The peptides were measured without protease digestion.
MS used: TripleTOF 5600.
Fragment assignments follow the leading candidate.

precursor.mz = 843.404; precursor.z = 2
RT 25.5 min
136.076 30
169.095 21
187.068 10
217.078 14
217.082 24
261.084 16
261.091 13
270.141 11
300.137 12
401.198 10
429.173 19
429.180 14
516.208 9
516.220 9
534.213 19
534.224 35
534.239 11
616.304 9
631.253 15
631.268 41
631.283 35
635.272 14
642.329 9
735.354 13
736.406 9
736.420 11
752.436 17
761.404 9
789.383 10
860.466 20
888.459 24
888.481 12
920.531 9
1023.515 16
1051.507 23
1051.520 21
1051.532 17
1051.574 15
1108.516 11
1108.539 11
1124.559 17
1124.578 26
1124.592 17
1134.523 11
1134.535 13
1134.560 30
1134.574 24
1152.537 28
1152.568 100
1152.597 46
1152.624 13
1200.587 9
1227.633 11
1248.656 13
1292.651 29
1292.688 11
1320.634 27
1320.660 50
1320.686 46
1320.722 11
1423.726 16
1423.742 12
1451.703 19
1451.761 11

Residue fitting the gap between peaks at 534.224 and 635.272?
The gap equals 101.048 and corresponds to threonine (T), which has a residue mass of 101.048.

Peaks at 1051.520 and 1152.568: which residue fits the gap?
The spacing comes out at 101.048. That corresponds to threonine (T), residue mass 101.048.

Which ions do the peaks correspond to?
{"534.224": "y5", "635.272": "y6 +T", "1200.587": "y10", "187.068": "b2 +DA", "642.329": "b6", "789.383": "b7 +F", "888.459": "b8 +V", "1051.520": "b9 +Y", "1152.568": "b10 +T", "1320.660": "b12 +PA", "1451.703": "b13 +M", "217.082": "y2-H2O", "516.208": "y5-H2O", "1134.560": "b10-H2O", "616.304": "b11-H2O++", "761.404": "a7", "860.466": "a8", "1023.515": "a9", "1124.578": "a10", "1292.651": "a12", "270.141": "internal TPA", "300.137": "internal PAM", "429.180": "internal PAME", "136.076": "immonium Y"}

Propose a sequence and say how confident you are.
* DAADIRFVYTPAMES	99%

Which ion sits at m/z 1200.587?
m/z 1200.587 = y10; the last 10 residues (RFVYTPAMES), charge 1+.

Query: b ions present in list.
b2, b6, b7, b8, b9, b10, b12 and b13.

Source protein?
Metalloproteinase inhibitor 1 (TIMP1, P01033), residues 77 to 91.

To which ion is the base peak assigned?
m/z 1152.568 represents b10, namely the first 10 residues (DAADIRFVYT), charge 1+.